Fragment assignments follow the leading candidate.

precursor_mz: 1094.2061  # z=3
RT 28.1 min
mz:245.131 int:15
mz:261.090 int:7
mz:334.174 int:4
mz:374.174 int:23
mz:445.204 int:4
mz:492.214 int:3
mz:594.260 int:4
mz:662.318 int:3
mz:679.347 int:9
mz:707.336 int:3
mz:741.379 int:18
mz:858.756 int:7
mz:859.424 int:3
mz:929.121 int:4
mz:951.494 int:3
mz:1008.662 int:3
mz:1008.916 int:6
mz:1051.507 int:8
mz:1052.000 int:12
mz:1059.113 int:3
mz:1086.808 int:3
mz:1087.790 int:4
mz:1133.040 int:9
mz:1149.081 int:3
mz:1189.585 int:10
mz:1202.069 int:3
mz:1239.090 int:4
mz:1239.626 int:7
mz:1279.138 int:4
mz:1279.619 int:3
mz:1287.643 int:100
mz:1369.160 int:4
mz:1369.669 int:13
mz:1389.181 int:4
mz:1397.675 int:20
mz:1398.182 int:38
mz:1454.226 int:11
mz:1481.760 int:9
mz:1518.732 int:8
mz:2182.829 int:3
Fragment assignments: 1481.760: y15+ | 741.379: y15++ | 1051.507: y20++ | 1133.040: y21++ | 1189.585: y22++ | 1239.090: y23++ | 1287.643: y24++ | 1369.160: y25++ | 1397.675: y26++ | 1454.226: y27++ | 1518.732: y28++ | 245.131: b2+ | 374.174: b3+ | 707.336: b6+ | 1279.138: y24-NH3++ | 1389.181: y26-NH3++ | 679.347: a6+ | 261.090: internal-ME | 334.174: internal-LGY | 1052.000: y20++ 13C | 1369.669: y25++ 13C | 1398.182: y26++ 13C
Top candidate: LMELGYPVLYYENVDGGHAASANLAETARR (confidence 90%)
Modified residues: none; Molecular formula: C144H222N40O46S; Calculated monoisotopic mass: 3279.5983 Da; Intensity explained: 82%; Backbone bonds with an ion: 10 of 29; Residues whose order the peaks leave open: L1-M2, Y11-D15, G16-R30

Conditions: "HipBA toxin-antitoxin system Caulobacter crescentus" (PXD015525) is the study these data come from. Sample origin: Caulobacter vibrioides NA1000. The study examines three hipBA toxin-antitoxin modules in Caulobacter crescentus and their role in antibiotic persistence and phosphorylation of aminoacyl-tRNA synthetases. These runs are an initial phosphoproteome of unstressed wild-type NA1000 in exponential growth, analysed as strong cation exchange fractions enriched for phosphopeptides. Recorded for this sample: strain: NA1000; material: cells; genotype: wild type; time: exponential phase; medium: PYE; extract: SCX fraction, IMAC phosphopeptide enrichment. Digest: trypsin. Data were collected with HCD fragmentation on Q Exactive.